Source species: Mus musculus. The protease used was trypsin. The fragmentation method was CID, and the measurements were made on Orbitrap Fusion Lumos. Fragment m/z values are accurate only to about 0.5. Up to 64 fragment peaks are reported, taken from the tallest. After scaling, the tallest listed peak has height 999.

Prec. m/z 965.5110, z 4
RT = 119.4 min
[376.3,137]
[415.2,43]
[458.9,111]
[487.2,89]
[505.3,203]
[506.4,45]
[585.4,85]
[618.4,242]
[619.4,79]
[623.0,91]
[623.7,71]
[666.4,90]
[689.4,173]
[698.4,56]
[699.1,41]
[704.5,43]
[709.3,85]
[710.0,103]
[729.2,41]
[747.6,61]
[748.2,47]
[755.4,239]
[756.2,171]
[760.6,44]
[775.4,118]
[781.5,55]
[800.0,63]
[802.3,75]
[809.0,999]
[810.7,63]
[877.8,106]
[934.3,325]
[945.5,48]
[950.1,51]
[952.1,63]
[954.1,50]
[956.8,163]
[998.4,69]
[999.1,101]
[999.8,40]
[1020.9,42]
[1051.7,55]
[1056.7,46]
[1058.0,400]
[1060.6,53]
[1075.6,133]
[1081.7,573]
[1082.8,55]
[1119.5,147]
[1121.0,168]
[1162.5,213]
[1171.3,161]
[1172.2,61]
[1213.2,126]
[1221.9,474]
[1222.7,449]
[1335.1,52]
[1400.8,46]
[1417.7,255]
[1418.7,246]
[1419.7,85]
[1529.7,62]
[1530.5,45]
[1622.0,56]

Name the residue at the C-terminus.
Lysine (K)

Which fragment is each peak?
1221.9 -> b18²⁺, 934.3 -> b13²⁺, 1417.7 -> y10, 1418.7 -> y10 13C, 618.4 -> y3, 755.4 -> b10²⁺, 505.3 -> y2, 689.4 -> y4, 1121.0 -> b16²⁺, 1171.3 -> b17²⁺, 376.3 -> y1, 458.9 -> b4²⁺, 877.8 -> b12²⁺, 487.2 -> y2-H2O, 709.3 -> y10²⁺, 619.4 -> y3 13C, 698.4 -> b9²⁺, 1060.6 -> y7, 1335.1 -> b20²⁺, 506.4 -> y2 13C

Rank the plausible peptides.
(tmt)-K(tmt)LESPPPSTNPFLEDETTPEMEELALEK(tmt)
Conf.: 0.99
Lower-ranked matches: none

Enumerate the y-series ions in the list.
y1, y2, y3, y4, y7 and y10.